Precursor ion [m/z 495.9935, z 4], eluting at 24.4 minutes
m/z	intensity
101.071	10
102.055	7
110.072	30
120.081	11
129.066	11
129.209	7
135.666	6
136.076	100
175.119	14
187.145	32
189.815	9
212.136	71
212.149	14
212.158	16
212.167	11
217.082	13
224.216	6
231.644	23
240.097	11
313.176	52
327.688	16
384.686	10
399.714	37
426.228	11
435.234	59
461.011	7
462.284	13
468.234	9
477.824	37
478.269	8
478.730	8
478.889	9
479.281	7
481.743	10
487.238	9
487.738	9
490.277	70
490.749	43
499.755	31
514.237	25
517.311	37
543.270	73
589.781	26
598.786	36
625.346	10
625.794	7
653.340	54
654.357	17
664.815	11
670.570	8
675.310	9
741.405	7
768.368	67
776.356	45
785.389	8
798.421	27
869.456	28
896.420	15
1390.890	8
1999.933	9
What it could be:
- LRGYYN[Deamidated]QSEAGSHTLQR (almost certain, 98%)
PTMs: deamidation on N6; Mass error: -0.0 ppm; Explained intensity: 61%; Observed mass: 1979.945 Da; Residues the ladder does not order: L1-Y4, T14-Q16
Fragment ions:
m/z 101.071: immonium Q
m/z 102.055: immonium E
m/z 110.072: immonium H
m/z 129.066: int(AG)
m/z 136.076: immonium Y
m/z 175.119: y(1)
m/z 217.082: int(SE)
m/z 327.688: y(5)(2+)
m/z 384.686: b(6)(2+)
m/z 399.714: y(7)(2+)
m/z 426.228: y(8)-H2O(2+)
m/z 435.234: y(8)(2+)
m/z 462.284: a(4)
m/z 490.277: b(4)
m/z 490.749: y(9)-H2O(2+)
m/z 499.755: y(9)(2+)
m/z 517.311: y(4)
m/z 543.270: y(10)(2+)
m/z 598.786: y(11)-NH3(2+)
m/z 625.346: a(5)
m/z 653.340: b(5)
m/z 664.815: y(12)(2+)
m/z 741.405: y(6)
m/z 768.368: b(6)
m/z 798.421: y(7)
m/z 869.456: y(8)
m/z 896.420: b(7)

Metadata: Sample origin: Homo sapiens. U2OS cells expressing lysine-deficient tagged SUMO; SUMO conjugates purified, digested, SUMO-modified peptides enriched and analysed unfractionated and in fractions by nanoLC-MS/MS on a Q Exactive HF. Experimental condition: strain: U2OS; material: cells; method: Q Exactive HF; fraction: F3. Fragmentation = HCD.